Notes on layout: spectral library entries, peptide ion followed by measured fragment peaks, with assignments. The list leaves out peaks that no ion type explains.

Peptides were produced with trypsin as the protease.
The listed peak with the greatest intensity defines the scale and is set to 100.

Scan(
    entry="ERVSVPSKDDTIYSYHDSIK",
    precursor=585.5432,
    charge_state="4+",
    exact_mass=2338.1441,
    mass_to_charge=[216.134, 253.094, 260.196, 313.187, 332.107, 340.125, 347.229, 454.236, 462.255, 472.251, 543.323, 553.307, 571.319, 581.300, 599.312, 755.404, 762.376, 849.413, 1012.464],
    rel_int=[5, 4, 3, 5, 6, 4, 5, 7, 7, 28, 37, 5, 100, 3, 22, 13, 20, 32, 30],
    ion=["int. SK", "int. HD", "y2", "int. PSK", "int. DDT", "int. HDS", "y3", "b4-18", "y4", "b4", "a5", "b5-18", "b5", "y5-18", "y5", "b7", "y6", "y7", "y8"]
)
Estimated confidence: 0.99

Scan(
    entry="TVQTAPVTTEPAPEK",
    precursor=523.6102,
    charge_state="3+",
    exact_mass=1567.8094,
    mass_to_charge=[129.102, 130.086, 141.102, 147.113, 169.097, 169.133, 173.128, 175.108, 185.092, 187.108, 197.128, 199.108, 201.123, 203.103, 212.103, 213.087, 227.103, 228.134, 230.114, 231.097, 258.146, 276.157, 280.165, 283.141, 298.176, 301.150, 311.171, 329.181, 355.198, 373.208, 395.191, 412.220, 430.229, 444.247, 483.257, 501.269, 541.298, 580.309, 598.316, 652.330, 670.342, 679.370, 771.388, 872.435, 1068.553],
    rel_int=[11, 8, 6, 17, 11, 20, 100, 4, 14, 14, 8, 8, 30, 11, 18, 4, 20, 3, 10, 6, 4, 3, 8, 11, 7, 6, 3, 8, 13, 99, 6, 7, 3, 15, 26, 14, 83, 8, 8, 13, 8, 3, 17, 21, 3],
    ion=["y1-18", "y1-17", "int. AP-28", "y1", "int. AP", "int. PV-28", "a2", "int. TT-28", "int. TT-18", "y3^2", "int. PV", "int. EP-28", "b2", "int. TT", "int. QT-18", "int. TE-18", "int. EP", "int. VQ", "int. QT", "int. TE", "y2-18", "y2", "int. PVT-18", "int. QTA-18", "int. PVT", "int. QTA", "b3-18", "b3", "y3-18", "y3", "int. EPAP", "b4-18", "b4", "y4", "b5-18", "b5", "y5", "b6-18", "b6", "y6-18", "y6", "b7-18", "y7", "y8", "y10"]
)
Estimated confidence: 0.99